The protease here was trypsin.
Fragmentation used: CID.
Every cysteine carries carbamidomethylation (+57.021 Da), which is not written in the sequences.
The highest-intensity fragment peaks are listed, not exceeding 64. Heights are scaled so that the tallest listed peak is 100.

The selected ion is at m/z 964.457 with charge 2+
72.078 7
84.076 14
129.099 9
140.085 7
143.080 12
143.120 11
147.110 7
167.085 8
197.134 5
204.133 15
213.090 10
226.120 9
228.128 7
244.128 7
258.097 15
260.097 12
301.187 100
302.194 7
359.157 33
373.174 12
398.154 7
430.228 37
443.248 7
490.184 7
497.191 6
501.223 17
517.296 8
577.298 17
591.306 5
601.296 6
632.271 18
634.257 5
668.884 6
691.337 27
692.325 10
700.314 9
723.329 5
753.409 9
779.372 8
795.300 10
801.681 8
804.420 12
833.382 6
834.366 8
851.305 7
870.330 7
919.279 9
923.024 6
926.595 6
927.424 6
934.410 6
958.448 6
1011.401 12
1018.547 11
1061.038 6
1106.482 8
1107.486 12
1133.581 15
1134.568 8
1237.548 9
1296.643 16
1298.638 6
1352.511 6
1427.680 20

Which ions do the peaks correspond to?
204.133 (y2), 301.187 (y3), 430.228 (y4), 577.298 (y5), 691.337 (y6), 804.420 (y7), 1018.547 (y9), 1133.581 (y10), 1296.643 (y11), 1427.680 (y12), 143.080 (b1), 244.128 (b2), 373.174 (b3), 501.223 (b4), 632.271 (b5), 1011.401 (b8), 226.120 (b2-H2O), 1106.482 (b9-H2O), 359.157 (internal TEQ), 443.248 (internal DTLI)

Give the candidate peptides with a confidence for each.
1) [+43.0058]-VTEQMYDTLINFEPGK	90%

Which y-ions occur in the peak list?
y2, y3, y4, y5, y6, y7, y9, y10, y11 and y12.

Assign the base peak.
m/z 301.187 is identified as y3, representing the last 3 residues (PGK), charge 1+.

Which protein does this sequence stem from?
ABC transporter substrate-binding protein (oppA, I3R270), residues 88 to 103.